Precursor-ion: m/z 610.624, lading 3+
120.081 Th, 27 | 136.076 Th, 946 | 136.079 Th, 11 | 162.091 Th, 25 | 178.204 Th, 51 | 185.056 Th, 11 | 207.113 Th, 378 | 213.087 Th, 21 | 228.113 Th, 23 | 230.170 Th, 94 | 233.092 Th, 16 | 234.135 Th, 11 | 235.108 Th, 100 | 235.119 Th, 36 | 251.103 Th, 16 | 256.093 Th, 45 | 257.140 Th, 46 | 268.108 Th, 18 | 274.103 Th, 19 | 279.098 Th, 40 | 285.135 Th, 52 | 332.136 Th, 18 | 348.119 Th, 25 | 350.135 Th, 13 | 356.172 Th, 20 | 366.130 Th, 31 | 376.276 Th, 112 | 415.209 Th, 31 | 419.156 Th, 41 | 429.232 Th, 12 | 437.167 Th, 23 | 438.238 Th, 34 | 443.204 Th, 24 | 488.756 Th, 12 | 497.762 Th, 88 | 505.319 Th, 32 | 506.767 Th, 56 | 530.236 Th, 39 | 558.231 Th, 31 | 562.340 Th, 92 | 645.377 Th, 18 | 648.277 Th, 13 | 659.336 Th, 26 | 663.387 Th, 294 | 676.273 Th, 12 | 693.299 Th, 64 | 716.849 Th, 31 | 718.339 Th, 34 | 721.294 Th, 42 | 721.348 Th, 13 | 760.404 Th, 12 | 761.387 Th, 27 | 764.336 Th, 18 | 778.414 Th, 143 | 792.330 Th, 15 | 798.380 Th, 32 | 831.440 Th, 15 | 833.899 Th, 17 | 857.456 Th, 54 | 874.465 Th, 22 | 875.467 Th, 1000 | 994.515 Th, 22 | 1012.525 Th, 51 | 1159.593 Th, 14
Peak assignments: 376.276 y_1, 505.319 y_2, 562.340 y_3, 663.387 y_4, 778.414 y_5, 875.467 y_6, 438.238 y_6(2+), 1012.525 y_7, 506.767 y_7(2+), 1159.593 y_8, 659.336 y_10(2+), 716.849 y_11(2+), 798.380 y_12(2+), 833.899 y_13(2+), 235.108 b_2, 645.377 y_4-H2O, 760.404 y_5-H2O, 761.387 y_5-NH3, 857.456 y_6-H2O, 429.232 y_6-H2O(2+), 994.515 y_7-H2O, 497.762 y_7-H2O(2+), 207.113 a_2, 213.087 int PD, 235.119 int HP, 251.103 int YD-CO, 256.093 int DSA-H2O, 257.140 int FH-CO, 274.103 int DSA, 279.098 int YD, 285.135 int FH, 348.119 int YDS-H2O, 350.135 int AYD, 356.172 int AFH, 366.130 int YDS, 437.167 int AYDS, 443.204 int SAFH, 120.081 immonium F, 136.076 immonium Y, 230.170 intact tag
Proposed peptides:
- YAYDSAFHPDTGEK(tmt) 99%
Modified residues: a TMT 6/10/11-plex tag on K14
Chemical formula: C80[13C]4H117N18[15N]O27
Monoisotopic mass: 1828.8471 Da
Explained intensity: 88%
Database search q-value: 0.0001
Protein match: Sideroflexin-1 (Sfxn1, Q99JR1)
Taxon: Mus musculus
Measured neutral mass: 1828.850 Da

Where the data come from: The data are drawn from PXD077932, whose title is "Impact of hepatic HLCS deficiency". Material from Mus musculus was analysed. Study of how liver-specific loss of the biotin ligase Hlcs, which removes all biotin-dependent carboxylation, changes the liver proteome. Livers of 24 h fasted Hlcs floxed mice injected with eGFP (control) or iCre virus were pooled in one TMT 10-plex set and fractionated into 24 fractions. Experimental condition: run type: fraction series; material: liver; genotype: Hlcs floxed; time: 24 h fasted; tmt mix: eGFP-injected control and iCre-injected Hlcs liver knockout; fraction: 9. The peptides come from proteins digested with trypsin. The spectra come from Orbitrap Fusion Lumos, and fragmentation was by HCD.